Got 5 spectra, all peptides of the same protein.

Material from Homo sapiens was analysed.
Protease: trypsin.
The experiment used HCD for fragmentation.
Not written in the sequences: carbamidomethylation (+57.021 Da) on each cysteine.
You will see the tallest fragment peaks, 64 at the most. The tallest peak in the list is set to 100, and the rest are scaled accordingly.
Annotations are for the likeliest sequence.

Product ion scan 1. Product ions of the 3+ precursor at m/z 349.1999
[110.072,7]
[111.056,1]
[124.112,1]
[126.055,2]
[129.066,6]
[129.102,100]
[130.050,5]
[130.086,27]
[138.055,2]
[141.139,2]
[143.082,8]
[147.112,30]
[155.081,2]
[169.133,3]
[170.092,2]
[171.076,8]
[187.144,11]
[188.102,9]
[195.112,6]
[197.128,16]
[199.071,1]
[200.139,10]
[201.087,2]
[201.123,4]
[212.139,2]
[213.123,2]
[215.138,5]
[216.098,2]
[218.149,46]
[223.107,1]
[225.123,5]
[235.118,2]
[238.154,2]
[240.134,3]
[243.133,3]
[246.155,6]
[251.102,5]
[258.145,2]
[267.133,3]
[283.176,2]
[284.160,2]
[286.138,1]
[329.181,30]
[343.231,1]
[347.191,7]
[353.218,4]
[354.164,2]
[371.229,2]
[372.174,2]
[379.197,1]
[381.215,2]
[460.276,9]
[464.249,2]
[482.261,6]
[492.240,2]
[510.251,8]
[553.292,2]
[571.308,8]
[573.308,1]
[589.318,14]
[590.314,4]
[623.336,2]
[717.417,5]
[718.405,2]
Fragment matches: 147.112 is y1, 218.149 is y2, 347.191 is y3, 460.276 is y4, 589.318 is y5, 717.417 is y6, 216.098 is b2, 329.181 is b3, 129.102 is y1-H2O, 130.086 is y1-NH3, 200.139 is y2-H2O, 201.123 is y2-NH3, 571.308 is y5-H2O, 199.071 is b2-NH3, 188.102 is a2, 187.144 is internal TL-CO, 197.128 is internal TL-H2O, 201.087 is internal EA, 215.138 is internal TL, 225.123 is internal EL-H2O, 240.134 is internal KE-H2O, 243.133 is internal EL, 258.145 is internal KE, 343.231 is internal TLK, 353.218 is internal LKE-H2O, 354.164 is internal ELE-H2O, 371.229 is internal LKE, 372.174 is internal ELE
Top candidate: NTLKELEAK
Confidence in the match: 99%

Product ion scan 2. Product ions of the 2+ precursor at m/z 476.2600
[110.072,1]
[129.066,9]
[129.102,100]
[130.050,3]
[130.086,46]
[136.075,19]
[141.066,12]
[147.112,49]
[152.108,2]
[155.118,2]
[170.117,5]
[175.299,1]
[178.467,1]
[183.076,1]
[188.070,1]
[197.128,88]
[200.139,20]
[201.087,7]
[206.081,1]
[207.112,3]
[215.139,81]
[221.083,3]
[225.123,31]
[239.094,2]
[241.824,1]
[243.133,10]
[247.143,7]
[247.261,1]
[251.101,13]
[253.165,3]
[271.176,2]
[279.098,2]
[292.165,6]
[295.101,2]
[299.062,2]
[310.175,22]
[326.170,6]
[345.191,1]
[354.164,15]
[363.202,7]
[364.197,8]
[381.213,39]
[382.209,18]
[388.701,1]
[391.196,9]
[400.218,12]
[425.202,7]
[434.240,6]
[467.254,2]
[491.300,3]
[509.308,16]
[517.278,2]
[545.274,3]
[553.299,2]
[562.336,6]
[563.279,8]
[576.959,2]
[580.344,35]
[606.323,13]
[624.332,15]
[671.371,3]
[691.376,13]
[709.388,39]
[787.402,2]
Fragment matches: 147.112 is y1, 310.175 is y2, 381.213 is y3, 509.308 is y4, 580.344 is y5, 709.388 is y6, 243.133 is b2, 129.102 is y1-H2O, 130.086 is y1-NH3, 292.165 is y2-H2O, 363.202 is y3-H2O, 491.300 is y4-H2O, 691.376 is y6-H2O, 225.123 is b2-H2O, 354.164 is b3-H2O, 425.202 is b4-H2O, 553.299 is b5-H2O, 624.332 is b6-H2O, 787.402 is b7-H2O, 215.139 is a2, 467.254 is prec-H2O(2+), 183.076 is internal EA-H2O, 200.139 is internal AK, 201.087 is internal EA, 271.176 is internal AKA, 400.218 is internal EAKA, 434.240 is internal AKAY, 136.075 is immonium Y
Top candidate: ELEAKAYK
Confidence in the match: 99%

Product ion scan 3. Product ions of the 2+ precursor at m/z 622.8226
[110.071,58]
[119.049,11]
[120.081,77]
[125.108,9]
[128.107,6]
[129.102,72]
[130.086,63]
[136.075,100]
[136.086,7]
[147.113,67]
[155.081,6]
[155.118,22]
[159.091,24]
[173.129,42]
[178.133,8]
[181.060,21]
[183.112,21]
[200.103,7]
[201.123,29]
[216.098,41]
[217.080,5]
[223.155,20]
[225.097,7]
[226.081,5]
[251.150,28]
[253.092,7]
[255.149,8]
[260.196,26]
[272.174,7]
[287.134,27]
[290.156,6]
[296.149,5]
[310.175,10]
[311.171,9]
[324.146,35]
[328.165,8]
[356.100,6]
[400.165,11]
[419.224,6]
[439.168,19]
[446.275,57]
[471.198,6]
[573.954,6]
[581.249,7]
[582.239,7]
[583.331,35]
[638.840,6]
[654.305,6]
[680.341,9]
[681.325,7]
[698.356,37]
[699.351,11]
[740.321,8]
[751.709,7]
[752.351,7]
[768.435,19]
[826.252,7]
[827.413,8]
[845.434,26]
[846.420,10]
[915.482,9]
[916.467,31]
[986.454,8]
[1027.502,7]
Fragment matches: 147.113 is y1, 260.196 is y2, 446.275 is y3, 583.331 is y4, 698.356 is y5, 845.434 is y6, 916.467 is y7, 201.123 is b2, 129.102 is y1-H2O, 130.086 is y1-NH3, 1027.502 is y8-NH3, 183.112 is b2-H2O, 311.171 is b3-H2O, 173.129 is a2, 200.103 is internal QA, 216.098 is internal SQ, 225.097 is internal N(deam)H-CO, 253.092 is internal N(deam)H, 287.134 is internal SQA, 296.149 is internal HW-CO, 324.146 is internal HW, 471.198 is internal AFN(deam)H, 110.071 is immonium H, 120.081 is immonium F, 159.091 is immonium W
Top candidate: LSQAFN(deam)HWLK
Confidence in the match: 99%

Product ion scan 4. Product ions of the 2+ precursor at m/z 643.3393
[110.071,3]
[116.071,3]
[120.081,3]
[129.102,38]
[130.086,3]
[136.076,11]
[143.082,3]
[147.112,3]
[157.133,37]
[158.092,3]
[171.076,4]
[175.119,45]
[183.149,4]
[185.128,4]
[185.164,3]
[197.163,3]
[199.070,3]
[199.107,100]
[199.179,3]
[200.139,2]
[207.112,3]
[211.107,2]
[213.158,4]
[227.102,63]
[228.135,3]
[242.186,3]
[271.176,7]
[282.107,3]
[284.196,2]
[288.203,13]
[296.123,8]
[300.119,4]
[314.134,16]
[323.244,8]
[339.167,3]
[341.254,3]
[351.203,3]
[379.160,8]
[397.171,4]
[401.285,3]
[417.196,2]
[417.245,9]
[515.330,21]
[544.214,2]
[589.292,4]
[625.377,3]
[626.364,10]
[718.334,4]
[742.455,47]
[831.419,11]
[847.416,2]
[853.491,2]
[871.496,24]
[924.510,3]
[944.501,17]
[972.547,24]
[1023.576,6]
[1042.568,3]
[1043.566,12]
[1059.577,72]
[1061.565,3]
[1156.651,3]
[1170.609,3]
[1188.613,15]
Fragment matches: 175.119 is y1, 288.203 is y2, 401.285 is y3, 515.330 is y4, 742.455 is y6, 871.496 is y7, 972.547 is y8, 1059.577 is y9, 1188.613 is y10, 227.102 is b2, 314.134 is b3, 158.092 is y1-NH3, 271.176 is y2-NH3, 626.364 is y5-NH3, 1170.609 is y10-H2O, 296.123 is b3-H2O, 397.171 is b4-H2O, 199.107 is a2, 200.139 is internal VQ-CO, 228.135 is internal VQ, 417.196 is internal STQ(deam)V
Top candidate: PESTQ(deam)VQNILR
Confidence in the match: 99%

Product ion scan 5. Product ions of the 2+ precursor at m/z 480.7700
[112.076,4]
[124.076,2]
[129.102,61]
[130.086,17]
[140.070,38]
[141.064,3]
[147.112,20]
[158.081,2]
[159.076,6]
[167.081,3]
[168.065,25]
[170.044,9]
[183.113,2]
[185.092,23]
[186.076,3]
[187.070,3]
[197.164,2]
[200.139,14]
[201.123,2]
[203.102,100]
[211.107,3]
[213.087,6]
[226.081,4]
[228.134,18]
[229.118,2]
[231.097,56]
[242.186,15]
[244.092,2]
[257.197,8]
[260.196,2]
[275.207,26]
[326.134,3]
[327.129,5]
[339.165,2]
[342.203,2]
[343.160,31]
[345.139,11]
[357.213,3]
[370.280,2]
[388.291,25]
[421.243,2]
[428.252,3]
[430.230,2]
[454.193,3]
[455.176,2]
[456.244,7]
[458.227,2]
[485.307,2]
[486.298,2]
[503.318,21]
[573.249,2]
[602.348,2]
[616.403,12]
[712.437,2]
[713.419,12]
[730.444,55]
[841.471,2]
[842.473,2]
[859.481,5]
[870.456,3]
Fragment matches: 147.112 is y1, 275.207 is y2, 388.291 is y3, 503.318 is y4, 616.403 is y5, 730.444 is y6, 859.481 is y7, 231.097 is b2, 345.139 is b3, 458.227 is b4, 573.249 is b5, 129.102 is y1-H2O, 130.086 is y1-NH3, 257.197 is y2-H2O, 370.280 is y3-H2O, 485.307 is y4-H2O, 712.437 is y6-H2O, 713.419 is y6-NH3, 357.213 is y6-NH3(2+), 841.471 is y7-H2O, 421.243 is y7-H2O(2+), 213.087 is b2-H2O, 327.129 is b3-H2O, 203.102 is a2, 430.230 is a4, 200.139 is internal NI-CO, 201.123 is internal ID-CO, 226.081 is internal EN-H2O, 228.134 is internal NI, 229.118 is internal ID, 242.186 is internal IK, 244.092 is internal EN, 342.203 is internal IDI, 343.160 is internal NID, 456.244 is internal NIDI, 842.473 is y7-H2O 13C
Top candidate: TENIDIKK
Confidence in the match: 99%

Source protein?
Geranylgeranyl pyrophosphate synthase (GGPS1, O95749).

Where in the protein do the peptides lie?
LSQAFNHWLK (31-40), PESTQVQNILR (225-235), TENIDIKK (238-245), NTLKELEAK (262-270), ELEAKAYK (266-273).

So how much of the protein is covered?
Residues covered: 41; residues in the protein: 300; coverage: 14%.